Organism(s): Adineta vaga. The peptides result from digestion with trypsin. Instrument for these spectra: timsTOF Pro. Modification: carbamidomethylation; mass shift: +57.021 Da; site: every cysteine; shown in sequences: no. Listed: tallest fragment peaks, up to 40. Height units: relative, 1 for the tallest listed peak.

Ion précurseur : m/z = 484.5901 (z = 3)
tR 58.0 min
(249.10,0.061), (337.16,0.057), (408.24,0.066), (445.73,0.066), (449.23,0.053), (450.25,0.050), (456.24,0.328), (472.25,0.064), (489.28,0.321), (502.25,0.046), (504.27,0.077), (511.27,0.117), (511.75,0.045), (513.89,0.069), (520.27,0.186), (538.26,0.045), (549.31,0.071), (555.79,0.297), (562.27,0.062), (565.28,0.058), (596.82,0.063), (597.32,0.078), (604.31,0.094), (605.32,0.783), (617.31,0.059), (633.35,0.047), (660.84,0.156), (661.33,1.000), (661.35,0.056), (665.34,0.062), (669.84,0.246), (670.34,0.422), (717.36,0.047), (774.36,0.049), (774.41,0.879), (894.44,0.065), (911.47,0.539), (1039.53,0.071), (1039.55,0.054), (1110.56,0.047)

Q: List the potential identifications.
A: ILDAQHLIDEER
Assignment confidence: confident
Competing matches: -

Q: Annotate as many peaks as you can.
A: {"450.25": "internal AQHL", "456.24": "y(7)++", "511.27": "y(8)-H2O++", "511.75": "y(8)-NH3++", "520.27": "y(8)++", "555.79": "y(9)++", "660.84": "y(11)-H2O++", "661.33": "y(5)", "669.84": "y(11)++", "774.41": "y(6)", "894.44": "y(7)-NH3", "911.47": "y(7)", "1039.53": "y(8)", "1110.56": "y(9)"}

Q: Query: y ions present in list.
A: y5, y6, y7, y8, y9 and y11.

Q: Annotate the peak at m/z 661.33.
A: m/z 661.33, ion y(5), the last 5 residues (IDEER), charge 1+.